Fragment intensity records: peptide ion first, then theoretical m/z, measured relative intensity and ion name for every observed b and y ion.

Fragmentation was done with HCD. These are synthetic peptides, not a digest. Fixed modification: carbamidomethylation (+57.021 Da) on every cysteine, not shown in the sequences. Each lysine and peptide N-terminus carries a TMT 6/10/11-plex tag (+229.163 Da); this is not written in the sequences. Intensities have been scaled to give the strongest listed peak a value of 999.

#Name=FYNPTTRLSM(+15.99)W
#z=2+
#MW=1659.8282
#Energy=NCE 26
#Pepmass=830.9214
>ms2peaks
1. [205.097, 48] y(1)
2. [352.133, 95] y(2)
3. [377.239, 619] b(1)
4. [439.165, 95] y(3)
5. [540.302, 523] b(2)
6. [555.301, 190] b(7)^2+
7. [611.843, 95] b(8)^2+
8. [654.345, 999] b(3)
9. [655.359, 333] b(9)^2+
10. [728.876, 809] b(10)^2+
11. [852.445, 143] b(5)
12. [953.493, 143] b(6)
13. [1007.498, 666] y(8)
14. [1121.541, 333] y(9)
15. [1284.604, 571] y(10)

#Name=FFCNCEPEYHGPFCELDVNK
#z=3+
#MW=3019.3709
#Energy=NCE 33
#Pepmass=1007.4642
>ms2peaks
1. [376.276, 659] y(1)
2. [377.239, 270] b(1)
3. [490.319, 689] y(2)
4. [524.307, 200] b(2)
5. [589.387, 889] y(3)
6. [675.850, 130] y(9)^2+
7. [684.338, 170] b(3)
8. [704.414, 599] y(4)
9. [772.890, 759] y(11)^2+
10. [798.381, 230] b(4)
11. [807.339, 549] b(10)^2+
12. [817.498, 440] y(5)
13. [835.850, 529] b(11)^2+
14. [854.422, 380] y(12)^2+
15. [884.376, 40] b(12)^2+
16. [946.541, 320] y(6)
17. [957.911, 100] b(13)^2+
18. [958.411, 350] b(5)
19. [967.469, 410] y(14)^2+
20. [1037.926, 60] b(14)^2+
21. [1087.454, 999] b(6)
22. [1102.447, 130] b(15)^2+
23. [1106.571, 240] y(7)
24. [1158.989, 60] b(16)^2+
25. [1184.507, 60] b(7)
26. [1216.503, 250] b(17)^2+
27. [1253.640, 80] y(8)
28. [1313.549, 460] b(8)
29. [1323.058, 110] b(19)^2+
30. [1350.693, 400] y(9)
31. [1407.714, 599] y(10)
32. [1476.613, 330] b(9)
33. [1544.773, 70] y(11)
34. [1613.672, 110] b(10)

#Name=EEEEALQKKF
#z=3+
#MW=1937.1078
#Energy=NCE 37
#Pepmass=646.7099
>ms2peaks
1. [359.213, 519] b(1)
2. [440.805, 110] y(3)^2+
3. [488.255, 470] b(2)
4. [504.834, 340] y(4)^2+
5. [523.344, 609] y(2)
6. [561.376, 280] y(5)^2+
7. [596.895, 569] y(6)^2+
8. [617.298, 549] b(3)
9. [661.416, 360] y(7)^2+
10. [708.393, 390] b(8)^2+
11. [725.937, 420] y(8)^2+
12. [746.341, 999] b(4)
13. [790.458, 569] y(9)^2+
14. [880.602, 320] y(3)
15. [930.462, 589] b(6)
16. [1008.661, 270] y(4)
17. [1058.520, 370] b(7)
18. [1121.745, 120] y(5)
19. [1192.782, 70] y(6)